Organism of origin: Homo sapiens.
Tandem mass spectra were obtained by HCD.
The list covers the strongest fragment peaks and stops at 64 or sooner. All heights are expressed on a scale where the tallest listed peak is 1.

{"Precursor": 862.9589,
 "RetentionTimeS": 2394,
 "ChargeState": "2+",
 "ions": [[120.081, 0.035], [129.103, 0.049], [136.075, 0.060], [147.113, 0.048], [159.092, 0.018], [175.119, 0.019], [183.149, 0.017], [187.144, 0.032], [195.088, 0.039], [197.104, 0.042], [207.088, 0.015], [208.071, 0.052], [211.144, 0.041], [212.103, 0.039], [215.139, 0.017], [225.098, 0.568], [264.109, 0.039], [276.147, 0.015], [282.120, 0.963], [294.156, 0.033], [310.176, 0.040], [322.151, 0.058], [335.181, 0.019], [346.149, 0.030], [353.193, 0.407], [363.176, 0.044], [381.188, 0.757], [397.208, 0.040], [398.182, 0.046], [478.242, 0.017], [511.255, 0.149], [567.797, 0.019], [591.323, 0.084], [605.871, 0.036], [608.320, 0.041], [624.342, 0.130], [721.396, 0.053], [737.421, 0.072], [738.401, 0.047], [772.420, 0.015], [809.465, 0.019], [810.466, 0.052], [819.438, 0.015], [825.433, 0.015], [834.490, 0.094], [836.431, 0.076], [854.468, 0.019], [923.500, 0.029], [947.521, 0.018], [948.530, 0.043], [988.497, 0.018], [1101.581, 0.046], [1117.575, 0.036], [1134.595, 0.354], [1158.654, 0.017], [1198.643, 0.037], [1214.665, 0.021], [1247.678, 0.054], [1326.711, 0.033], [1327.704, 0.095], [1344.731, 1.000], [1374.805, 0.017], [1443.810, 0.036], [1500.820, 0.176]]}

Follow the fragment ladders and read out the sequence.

The precursor has m/z 862.9589 and charge 2+, which gives a neutral mass of 1723.903 Da.

y ions read from the C-terminal end; the starting point is water plus a proton (19.018):
y1 147.113: +128.095 = K
y2 310.176: +163.063 = Y
y3 397.208: +87.032 = S
y4 511.255: +114.047 = N
y5 624.342: +113.087 = L/I
y6 737.421: +113.079 = L/I
y7 923.500: +186.079 = W
y9 1134.595: +211.095 = possibly N + P (order not shown)
y10 1247.678: +113.083 = L/I
y11 1344.731: +97.053 = P
y12 1443.810: +99.079 = V
y13 1500.820: +57.010 = G
Remainder from the last y ion to MH+: 224.09 = possibly H + S (order not shown)

The b ladder begins at 1.007 (a proton) and is read from the N-terminus:
b2 225.098: +224.091 = possibly H + S (order not shown)
b3 282.120: +57.022 = G
b4 381.188: +99.068 = V
b5 478.242: +97.054 = P
b6 591.323: +113.081 = L/I
b ion 988.497: +397.174 = a gap of unknown composition
b ion 1101.581: +113.084 = L/I
b ion 1214.665: +113.084 = L/I

What the steps support is [gap 224.091]GVPL[gap 211.095]WLLNSYK; they leave the rest open. L stands for leucine or isoleucine, which have the same mass.

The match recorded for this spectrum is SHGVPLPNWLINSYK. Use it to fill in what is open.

The gap of 224.091 is SH, calculated 224.091.
The gap of 211.095 is PN, calculated 211.096.
Total: 1723.905 Da calculated, 1723.903 Da from the precursor.

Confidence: confident
Ion assignments: 129.103 (y1-H2O); 136.075 (imm Y); 147.113 (y1); 159.092 (imm W); 183.149 (int. PL-CO); 195.088 (int. HG); 197.104 (a2); 207.088 (b2-H2O); 211.144 (int. PL); 212.103 (int. PN); 225.098 (b2); 264.109 (b3-H2O); 282.120 (b3); 294.156 (int. HGV); 310.176 (y2); 353.193 (a4); 363.176 (b4-H2O); 381.188 (b4); 397.208 (y3); 398.182 (int. PNW); 478.242 (b5); 511.255 (y4); 567.797 (y9²⁺); 591.323 (b6); 608.320 (int. PLPNW); 624.342 (y5); 737.421 (y6); 819.438 (y14²⁺); 923.500 (y7); 988.497 (b9); 1101.581 (b10); 1117.575 (y9-NH3); 1134.595 (y9); 1214.665 (b11); 1247.678 (y10); 1326.711 (y11-H2O); 1327.704 (y11-NH3); 1344.731 (y11); 1443.810 (y12); 1500.820 (y13)